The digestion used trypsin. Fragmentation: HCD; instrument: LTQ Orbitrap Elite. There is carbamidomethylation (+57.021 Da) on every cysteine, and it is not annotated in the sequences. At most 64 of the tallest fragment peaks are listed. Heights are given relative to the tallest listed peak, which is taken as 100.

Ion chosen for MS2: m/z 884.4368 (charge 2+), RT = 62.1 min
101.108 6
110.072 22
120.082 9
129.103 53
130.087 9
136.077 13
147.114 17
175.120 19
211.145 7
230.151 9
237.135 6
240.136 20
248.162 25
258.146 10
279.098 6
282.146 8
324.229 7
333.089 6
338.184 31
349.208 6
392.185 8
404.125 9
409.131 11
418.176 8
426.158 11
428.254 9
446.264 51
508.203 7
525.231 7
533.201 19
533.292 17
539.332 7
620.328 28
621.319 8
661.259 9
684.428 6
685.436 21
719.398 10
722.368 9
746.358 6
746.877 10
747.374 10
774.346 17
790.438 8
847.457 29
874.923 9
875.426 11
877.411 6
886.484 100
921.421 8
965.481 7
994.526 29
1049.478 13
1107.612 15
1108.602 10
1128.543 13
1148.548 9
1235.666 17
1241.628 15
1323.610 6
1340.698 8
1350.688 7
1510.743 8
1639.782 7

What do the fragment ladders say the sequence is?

Precursor record: m/z 884.4368 | charge 2+ | neutral mass 1766.859 Da.

y ions, from the C-terminus, starting at water plus a proton (19.018):
y1 147.114: +128.096 = K
y2 248.162: +101.048 = T
y3 349.208: +101.046 = T
y4 446.264: +97.056 = P
y5 533.292: +87.028 = S
y6 620.328: +87.036 = S
y7 719.398: +99.070 = V
y8 790.438: +71.040 = A
y9 847.457: +57.019 = G
y10 994.526: +147.069 = F
y11 1107.612: +113.086 = L/I
y 1235.666: +128.054 = a gap that may be Q, or A + G (this step gives no order)
y 1350.688: +115.022 = D
What remains between the final y ion and the whole peptide (MH+)? 417.18 = a gap, left open

b-ion ladder, read starting at the N-terminus, from a single proton (1.007):
b2 258.146: +257.139 = a gap that may be E + K, or R + T (this step gives no order)
b3 418.176: +160.030 = C(+57.02)
b4 533.201: +115.025 = D
b 661.259: +128.058 = a gap that may be Q, or A + G (this step gives no order)
b 774.346: +113.087 = L/I
b 921.421: +147.075 = F
b 1049.478: +128.057 = a gap that may be Q, or A + G (this step gives no order)
b 1148.548: +99.070 = V

Combined: <gap 257.139>CD<gap 128.058>LFGAVSSPTTK. These steps give only the mass of each gap. Any L could be I.

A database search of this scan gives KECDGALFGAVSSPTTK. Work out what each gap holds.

Gap 257.139 -> KE (257.138)
Gap 128.058 -> GA (128.059)
Peptide mass: 1766.851 Da (calculated).

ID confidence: firm
Assignments: a1 at 101.108; Imm-F at 120.082; y1-H2O at 129.103; y1-NH3 at 130.087; y1 at 147.114; a2 at 230.151; b2-H2O at 240.136; y2 at 248.162; b2 at 258.146; int. CDG at 333.089; y3 at 349.208; int. CDGA at 404.125; b3 at 418.176; y4-H2O at 428.254; y4 at 446.264; b4 at 533.201; y5 at 533.292; y6 at 620.328; b6 at 661.259; y7 at 719.398; a7 at 746.358; y15-H2O^2 at 746.877; y15-H2O^2 M+1 at 747.374; b7 at 774.346; y8 at 790.438; y9 at 847.457; precursor-H2O^2 at 875.426; b8 at 921.421; y10 at 994.526; b10 at 1049.478; y11 at 1107.612; b11 at 1148.548; y13 at 1235.666; y14 at 1350.688; y15 at 1510.743; y16 at 1639.782
Looks chimeric with: QCHVIYLNSPTDYR (2+), giving y1 at 175.120; y2 at 338.184; b3 at 426.158; b4 at 525.231; y9 at 1128.543; y10 at 1241.628; y11 at 1340.698